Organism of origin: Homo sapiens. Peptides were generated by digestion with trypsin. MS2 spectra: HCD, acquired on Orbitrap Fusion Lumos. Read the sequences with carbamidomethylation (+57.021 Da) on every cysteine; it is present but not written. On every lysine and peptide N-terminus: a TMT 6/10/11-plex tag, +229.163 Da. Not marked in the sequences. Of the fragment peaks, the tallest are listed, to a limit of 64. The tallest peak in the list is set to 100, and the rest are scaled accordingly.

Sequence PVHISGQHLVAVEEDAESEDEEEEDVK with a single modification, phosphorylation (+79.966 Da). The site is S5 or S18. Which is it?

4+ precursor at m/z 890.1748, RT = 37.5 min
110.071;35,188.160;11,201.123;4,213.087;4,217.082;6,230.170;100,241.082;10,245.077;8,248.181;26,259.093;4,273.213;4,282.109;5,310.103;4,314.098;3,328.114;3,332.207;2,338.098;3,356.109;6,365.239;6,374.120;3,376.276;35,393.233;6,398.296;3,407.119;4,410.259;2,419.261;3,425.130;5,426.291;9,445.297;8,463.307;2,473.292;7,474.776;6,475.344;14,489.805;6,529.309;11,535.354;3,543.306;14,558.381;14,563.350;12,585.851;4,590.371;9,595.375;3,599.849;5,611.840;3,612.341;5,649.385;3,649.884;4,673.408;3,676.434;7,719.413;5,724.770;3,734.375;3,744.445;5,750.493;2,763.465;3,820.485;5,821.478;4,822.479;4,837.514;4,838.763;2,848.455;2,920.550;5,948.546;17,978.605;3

The site is S18: PVHISGQHLVAVEEDAES[+79.9663]EDEEEEDVK. Fits S18, not S5: b7²⁺ at 474.776, b8²⁺ at 543.306 and b7 at 948.546.

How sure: secure
Peak labels: 110.071 (Imm-H); 230.170 (cleaved tag); 356.109 (int. EED-H2O); 374.120 (int. EED); 376.276 (y1); 398.296 (a2); 426.291 (b2); 474.776 (b7²⁺); 475.344 (y2); 535.354 (a3); 543.306 (b8²⁺); 563.350 (b3); 590.371 (y3); 599.849 (b9²⁺); 649.385 (b10²⁺); 649.884 (b10²⁺ 13C); 676.434 (b4); 719.413 (y4); 763.465 (b5); 820.485 (b6); 848.455 (y5); 920.550 (a7); 948.546 (b7)